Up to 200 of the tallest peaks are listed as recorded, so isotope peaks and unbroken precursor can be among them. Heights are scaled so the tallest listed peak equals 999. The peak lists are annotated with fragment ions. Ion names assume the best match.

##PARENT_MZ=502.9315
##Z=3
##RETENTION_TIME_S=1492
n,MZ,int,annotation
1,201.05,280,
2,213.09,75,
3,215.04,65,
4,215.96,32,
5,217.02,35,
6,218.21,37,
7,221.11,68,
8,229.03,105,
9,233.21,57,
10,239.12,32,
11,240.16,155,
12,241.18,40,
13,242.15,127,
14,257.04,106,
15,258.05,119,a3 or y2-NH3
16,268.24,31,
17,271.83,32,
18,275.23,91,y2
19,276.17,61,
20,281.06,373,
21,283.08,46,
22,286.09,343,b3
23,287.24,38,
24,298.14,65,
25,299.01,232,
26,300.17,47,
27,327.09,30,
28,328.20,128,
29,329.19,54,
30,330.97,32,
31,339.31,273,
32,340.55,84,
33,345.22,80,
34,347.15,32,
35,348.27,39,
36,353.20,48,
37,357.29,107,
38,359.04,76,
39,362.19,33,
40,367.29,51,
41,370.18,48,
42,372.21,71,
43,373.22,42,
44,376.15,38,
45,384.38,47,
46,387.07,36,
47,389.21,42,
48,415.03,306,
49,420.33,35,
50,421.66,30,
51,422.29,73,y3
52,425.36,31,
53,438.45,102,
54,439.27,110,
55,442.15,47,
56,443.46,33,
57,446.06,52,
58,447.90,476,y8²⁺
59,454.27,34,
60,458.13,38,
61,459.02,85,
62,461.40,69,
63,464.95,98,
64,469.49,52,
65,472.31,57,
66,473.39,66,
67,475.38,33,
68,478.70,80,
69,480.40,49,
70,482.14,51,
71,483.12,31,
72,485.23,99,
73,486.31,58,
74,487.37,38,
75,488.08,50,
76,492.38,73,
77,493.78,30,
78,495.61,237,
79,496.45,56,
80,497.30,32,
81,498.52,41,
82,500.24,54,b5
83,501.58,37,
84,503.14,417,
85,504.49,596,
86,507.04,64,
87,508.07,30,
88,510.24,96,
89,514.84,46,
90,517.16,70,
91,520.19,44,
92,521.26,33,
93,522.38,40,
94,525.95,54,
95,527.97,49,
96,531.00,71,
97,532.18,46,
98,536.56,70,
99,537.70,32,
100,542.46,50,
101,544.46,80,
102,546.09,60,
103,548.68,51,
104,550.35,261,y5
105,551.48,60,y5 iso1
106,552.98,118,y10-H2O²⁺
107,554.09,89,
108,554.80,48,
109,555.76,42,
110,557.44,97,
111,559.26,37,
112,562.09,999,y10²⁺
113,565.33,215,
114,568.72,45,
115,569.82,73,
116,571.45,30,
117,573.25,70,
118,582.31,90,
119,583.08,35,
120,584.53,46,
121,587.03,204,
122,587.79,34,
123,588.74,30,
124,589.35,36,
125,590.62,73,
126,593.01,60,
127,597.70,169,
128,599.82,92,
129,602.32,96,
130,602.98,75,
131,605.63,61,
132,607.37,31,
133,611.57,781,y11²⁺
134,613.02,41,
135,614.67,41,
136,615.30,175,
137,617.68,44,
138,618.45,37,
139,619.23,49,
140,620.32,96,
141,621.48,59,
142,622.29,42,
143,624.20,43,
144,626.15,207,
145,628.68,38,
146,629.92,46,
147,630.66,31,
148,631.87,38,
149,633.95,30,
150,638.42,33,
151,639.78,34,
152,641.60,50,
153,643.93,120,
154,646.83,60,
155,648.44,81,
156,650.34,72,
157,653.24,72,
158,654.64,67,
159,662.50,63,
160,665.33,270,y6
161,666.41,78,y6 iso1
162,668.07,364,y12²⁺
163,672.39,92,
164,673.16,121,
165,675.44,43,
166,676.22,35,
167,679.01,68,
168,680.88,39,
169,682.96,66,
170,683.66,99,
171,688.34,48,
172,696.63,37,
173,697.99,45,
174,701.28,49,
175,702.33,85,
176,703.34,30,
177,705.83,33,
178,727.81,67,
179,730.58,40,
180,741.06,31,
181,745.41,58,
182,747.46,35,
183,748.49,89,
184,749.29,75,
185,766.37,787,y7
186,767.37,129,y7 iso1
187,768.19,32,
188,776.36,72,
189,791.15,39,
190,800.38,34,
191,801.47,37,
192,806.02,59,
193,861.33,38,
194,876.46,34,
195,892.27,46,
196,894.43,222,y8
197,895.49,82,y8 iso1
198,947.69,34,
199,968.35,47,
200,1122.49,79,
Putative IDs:
1. GDLVDIKTN(deam)GAFQK | probable, 90%
PTMs: deamidation on N9; Mass error: +0.1 ppm; Bonds covered: 10 of 13; From protein: Large ribosomal subunit protein eL21 (rpl-21, P34334); Organism: Caenorhabditis elegans; Order taken from the database: G1-D2, G10-A11, Q13-K14

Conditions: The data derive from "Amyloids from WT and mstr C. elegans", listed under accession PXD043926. Sample origin: Caenorhabditis elegans. Cleavage enzyme: trypsin. MS/MS on Orbitrap Fusion Lumos, fragmentation by HCD. The fragment scans are low resolution (about ±0.5 m/z).